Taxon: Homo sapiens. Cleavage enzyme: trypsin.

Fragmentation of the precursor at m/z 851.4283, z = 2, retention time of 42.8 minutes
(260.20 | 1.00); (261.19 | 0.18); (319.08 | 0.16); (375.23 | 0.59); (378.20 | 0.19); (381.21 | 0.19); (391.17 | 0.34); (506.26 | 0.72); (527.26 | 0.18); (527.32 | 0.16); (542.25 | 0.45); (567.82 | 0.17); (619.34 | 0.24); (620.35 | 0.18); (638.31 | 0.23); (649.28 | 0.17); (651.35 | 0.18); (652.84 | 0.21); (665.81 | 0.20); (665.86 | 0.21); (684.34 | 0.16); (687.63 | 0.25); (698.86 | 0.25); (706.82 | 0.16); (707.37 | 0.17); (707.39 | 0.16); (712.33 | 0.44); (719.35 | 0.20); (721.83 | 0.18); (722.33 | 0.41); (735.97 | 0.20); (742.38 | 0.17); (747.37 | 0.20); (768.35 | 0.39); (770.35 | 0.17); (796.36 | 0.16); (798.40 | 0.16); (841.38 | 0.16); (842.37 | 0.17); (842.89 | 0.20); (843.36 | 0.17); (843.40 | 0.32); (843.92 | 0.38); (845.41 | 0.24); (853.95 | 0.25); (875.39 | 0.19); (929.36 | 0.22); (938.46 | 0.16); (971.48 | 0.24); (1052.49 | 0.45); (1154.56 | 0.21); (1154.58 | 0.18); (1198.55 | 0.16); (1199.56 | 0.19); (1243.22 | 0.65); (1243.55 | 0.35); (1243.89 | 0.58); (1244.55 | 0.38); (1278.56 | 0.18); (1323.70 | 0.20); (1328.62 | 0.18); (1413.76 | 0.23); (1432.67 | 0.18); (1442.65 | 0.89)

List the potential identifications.
  (+57.02)-AC(+57.02)PRPEGLNFQDLK	fairly high

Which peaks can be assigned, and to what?
- 260.20: y2
- 375.23: y3
- 542.25: b4
- 698.86: y12-NH3++
- 707.39: y12++
- 721.83: b12++
- 747.37: y6-NH3
- 768.35: b6
- 938.46: b8
- 1052.49: b9
- 1199.56: b10
- 1413.76: y12
- 1442.65: b12

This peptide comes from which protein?
Replication protein A 32 kDa subunit (RPA2, P15927), residues 218 to 231.

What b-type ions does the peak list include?
b4, b6, b8, b9, b10 and b12.

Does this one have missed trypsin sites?
None.

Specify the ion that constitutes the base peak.
m/z 260.20 represents y2, namely the last 2 residues (LK), charge 1+.